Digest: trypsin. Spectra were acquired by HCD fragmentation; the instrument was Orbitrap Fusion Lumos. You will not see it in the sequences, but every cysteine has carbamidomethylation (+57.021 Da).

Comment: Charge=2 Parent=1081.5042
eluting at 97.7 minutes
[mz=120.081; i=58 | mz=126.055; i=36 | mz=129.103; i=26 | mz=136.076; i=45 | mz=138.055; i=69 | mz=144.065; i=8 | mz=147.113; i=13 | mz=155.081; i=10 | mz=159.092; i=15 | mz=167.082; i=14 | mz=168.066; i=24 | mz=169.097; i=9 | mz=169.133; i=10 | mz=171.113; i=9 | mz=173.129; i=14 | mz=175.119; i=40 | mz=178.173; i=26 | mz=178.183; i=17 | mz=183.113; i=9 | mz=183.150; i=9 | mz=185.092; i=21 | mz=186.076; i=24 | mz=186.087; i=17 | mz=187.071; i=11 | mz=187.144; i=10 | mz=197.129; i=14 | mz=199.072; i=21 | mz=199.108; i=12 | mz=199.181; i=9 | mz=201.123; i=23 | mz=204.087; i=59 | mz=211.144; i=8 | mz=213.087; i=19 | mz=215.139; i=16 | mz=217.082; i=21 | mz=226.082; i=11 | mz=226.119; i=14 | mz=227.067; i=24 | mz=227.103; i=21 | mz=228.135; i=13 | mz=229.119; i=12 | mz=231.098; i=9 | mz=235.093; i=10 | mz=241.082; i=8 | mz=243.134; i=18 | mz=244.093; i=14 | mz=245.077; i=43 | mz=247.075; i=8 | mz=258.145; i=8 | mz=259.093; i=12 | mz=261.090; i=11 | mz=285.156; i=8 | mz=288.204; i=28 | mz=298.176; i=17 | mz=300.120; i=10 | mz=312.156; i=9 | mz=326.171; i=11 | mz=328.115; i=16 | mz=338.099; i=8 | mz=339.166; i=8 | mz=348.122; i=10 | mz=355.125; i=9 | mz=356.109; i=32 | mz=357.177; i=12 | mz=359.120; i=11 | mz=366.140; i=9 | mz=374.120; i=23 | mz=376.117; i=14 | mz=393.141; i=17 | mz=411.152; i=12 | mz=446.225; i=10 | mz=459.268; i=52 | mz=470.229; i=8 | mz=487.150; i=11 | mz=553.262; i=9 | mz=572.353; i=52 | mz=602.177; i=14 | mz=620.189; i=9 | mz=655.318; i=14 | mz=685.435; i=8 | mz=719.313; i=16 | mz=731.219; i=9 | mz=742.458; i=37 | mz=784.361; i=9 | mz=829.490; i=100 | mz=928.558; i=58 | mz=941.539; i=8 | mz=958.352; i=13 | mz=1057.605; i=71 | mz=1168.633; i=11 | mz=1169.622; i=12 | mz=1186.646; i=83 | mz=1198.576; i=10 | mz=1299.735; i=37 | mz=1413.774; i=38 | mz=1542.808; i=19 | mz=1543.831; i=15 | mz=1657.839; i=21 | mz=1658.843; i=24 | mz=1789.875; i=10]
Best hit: EN[Deamidated]EMDENLEQ[Deamidated]VSGIIGNLR (95%)
PTMs: deamidation on N2 and deamidation on Q10
Elemental formula: C88H144N24O37S
Calculated mass: 2160.9845 Da
Error: +4.3 ppm
Share of listed intensity explained: 55%
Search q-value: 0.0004
Neutral mass: 2160.994 Da
Interpreted peaks:
- y8, 829.490
- y11, 1186.646
- y10, 1057.605
- y9, 928.558
- y5, 572.353
- y4, 459.268
- b2, 245.077
- y1, 175.119
- y13, 1413.774
- y7, 742.458
- y12, 1299.735
- b3-18, 356.109
- y2, 288.204
- y15 isotope, 1658.843
- b2-18, 227.067
- b3, 374.120
- int. Q[Deamidated]V-28, 201.123
- y15, 1657.839
- a2, 217.082
- y14, 1542.808
- int. LE, 243.134
- int. LE-28, 215.139
- int. N[Deamidated]EM, 376.117
- int. EN, 244.093
- b5-18, 602.177
- int. NL, 228.135
- b8-18, 958.352
- int. Q[Deamidated]V, 229.119
- y11-17, 1169.622
- int. EQ[Deamidated], 259.093
- int. ENL, 357.177
- int. EN-18, 226.082
- b4-18, 487.150
- y11-18, 1168.633
- int. EM, 261.090
- int. DEN, 359.120
- int. EQ[Deamidated]-28, 231.098
- b5, 620.189
- int. GI, 171.113
- b6-18, 731.219
- int. IGN, 285.156
- int. SGI, 258.145
- y6, 685.435
- int. ENL-18, 339.166
- int. MD, 247.075
- int. EQ[Deamidated]-18, 241.082